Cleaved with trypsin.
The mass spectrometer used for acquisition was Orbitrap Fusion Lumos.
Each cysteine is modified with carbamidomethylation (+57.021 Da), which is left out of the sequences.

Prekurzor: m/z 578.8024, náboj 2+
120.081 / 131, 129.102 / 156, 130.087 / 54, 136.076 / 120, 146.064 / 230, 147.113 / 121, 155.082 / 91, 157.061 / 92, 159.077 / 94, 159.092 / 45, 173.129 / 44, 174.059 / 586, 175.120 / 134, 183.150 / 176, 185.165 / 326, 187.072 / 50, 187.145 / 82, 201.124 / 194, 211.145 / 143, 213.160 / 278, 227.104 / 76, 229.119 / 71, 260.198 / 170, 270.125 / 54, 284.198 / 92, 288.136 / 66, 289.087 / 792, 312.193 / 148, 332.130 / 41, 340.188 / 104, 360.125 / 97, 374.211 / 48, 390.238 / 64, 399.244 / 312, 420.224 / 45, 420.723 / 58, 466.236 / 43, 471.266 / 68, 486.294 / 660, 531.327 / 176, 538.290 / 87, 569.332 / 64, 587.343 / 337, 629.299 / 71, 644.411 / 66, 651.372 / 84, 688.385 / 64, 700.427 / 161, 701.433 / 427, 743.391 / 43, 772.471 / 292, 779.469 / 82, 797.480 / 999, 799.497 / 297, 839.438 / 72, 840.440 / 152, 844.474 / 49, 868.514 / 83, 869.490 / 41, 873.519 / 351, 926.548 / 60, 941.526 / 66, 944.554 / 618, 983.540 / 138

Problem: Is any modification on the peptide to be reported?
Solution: Yes, namely acetylation on the N-terminus.

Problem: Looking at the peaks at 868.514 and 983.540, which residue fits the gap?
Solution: The gap is 115.026, which matches aspartate (D), residue mass 115.027.

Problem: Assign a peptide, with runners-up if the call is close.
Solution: [Acetyl]-MDAPLTPELK
Posterior probability: 99%

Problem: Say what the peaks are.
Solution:
147.113: y1 +K
260.198: y2 +L
486.294: y4 +PE
587.343: y5 +T
700.427: y6 +L
797.480: y7 +P
399.244: y7^2
868.514: y8 +A
983.540: y9 +D
174.059: b1 +[Acetyl]-M
289.087: b2 +D
360.125: b3 +A
129.102: y1-H2O
130.087: y1-NH3
569.332: y5-H2O
779.469: y7-H2O
390.238: y7-H2O^2
146.064: a1
332.130: a3
159.077: internal DA-CO
183.150: internal PL-CO
187.072: internal DA
211.145: internal PL
227.104: internal PE
312.193: internal PLT
340.188: internal PEL
538.290: internal PLTPE
651.372: internal PLTPEL

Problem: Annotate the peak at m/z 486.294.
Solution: The peak at m/z 486.294 is y4: the last 4 residues (PELK), charge 1+.

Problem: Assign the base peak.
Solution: At m/z 797.480: y7, corresponding to the last 7 residues (PLTPELK), charge 1+.

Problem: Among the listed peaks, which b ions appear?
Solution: b1, b2 and b3.

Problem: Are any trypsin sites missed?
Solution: No site was missed.